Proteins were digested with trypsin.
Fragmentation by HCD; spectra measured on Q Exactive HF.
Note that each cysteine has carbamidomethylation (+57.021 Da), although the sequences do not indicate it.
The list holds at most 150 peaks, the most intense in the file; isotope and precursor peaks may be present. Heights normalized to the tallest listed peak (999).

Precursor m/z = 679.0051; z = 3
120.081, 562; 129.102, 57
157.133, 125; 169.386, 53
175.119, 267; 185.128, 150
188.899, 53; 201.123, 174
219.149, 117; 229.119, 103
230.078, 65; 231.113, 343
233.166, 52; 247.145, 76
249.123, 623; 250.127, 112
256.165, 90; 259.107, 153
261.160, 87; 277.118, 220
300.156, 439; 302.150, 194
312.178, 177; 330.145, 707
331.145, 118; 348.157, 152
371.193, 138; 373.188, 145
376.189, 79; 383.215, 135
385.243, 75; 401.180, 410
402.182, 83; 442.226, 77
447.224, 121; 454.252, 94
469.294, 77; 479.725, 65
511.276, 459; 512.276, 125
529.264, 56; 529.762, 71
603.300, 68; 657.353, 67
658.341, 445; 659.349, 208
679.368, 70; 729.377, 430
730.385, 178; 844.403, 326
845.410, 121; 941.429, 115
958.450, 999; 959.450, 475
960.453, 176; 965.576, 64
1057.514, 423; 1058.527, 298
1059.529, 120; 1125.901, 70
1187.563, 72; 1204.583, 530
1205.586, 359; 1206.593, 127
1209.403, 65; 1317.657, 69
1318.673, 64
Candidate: EFAALADIFVNDAFGAAHR
Estimated confidence: confident, 99%
Mods: none
Molecular formula: C93H135N25O27
Calculated monoisotopic mass: 2033.9959 Da
Error: -1.2 ppm
Intensity explained: 85%
Backbone bonds with an ion: 14 of 18
Residues whose order the peaks leave open: E1-F2, A4-D7
Annotated peaks:
Imm-F: 120.081
int(AL-28): 157.133
y1: 175.119
int(AL): 185.128
int(DI-28): 201.123
int(FV-28): 219.149
int(DI): 229.119
int(ND): 230.078
int(IF-28): 233.166
int(FV): 247.145
a2: 249.123
a2 M+1: 250.127
int(AAL): 256.165
b2-18: 259.107
int(IF): 261.160
b2: 277.118
int(LAD): 300.156
y2: 312.178
b3-18: 330.145
b3-18 M+1: 331.145
b3: 348.157
int(ALAD): 371.193
int(DIF): 376.189
y3: 383.215
b4-18: 401.180
b4-18 M+1: 402.182
int(ADIF): 447.224
y4: 454.252
y9^2+: 479.725
y5: 511.276
y5 M+1: 512.276
y10^2+: 529.264
y10^2+ M+1: 529.762
y6: 658.341
y6 M+1: 659.349
y7: 729.377
y7 M+1: 730.385
y8: 844.403
y8 M+1: 845.410
y9-17: 941.429
y9: 958.450
y9 M+1: 959.450
y9 M+2: 960.453
y10: 1057.514
y11-17: 1187.563
y11: 1204.583
y11 M+1: 1205.586
y11 M+2: 1206.593
y12: 1317.657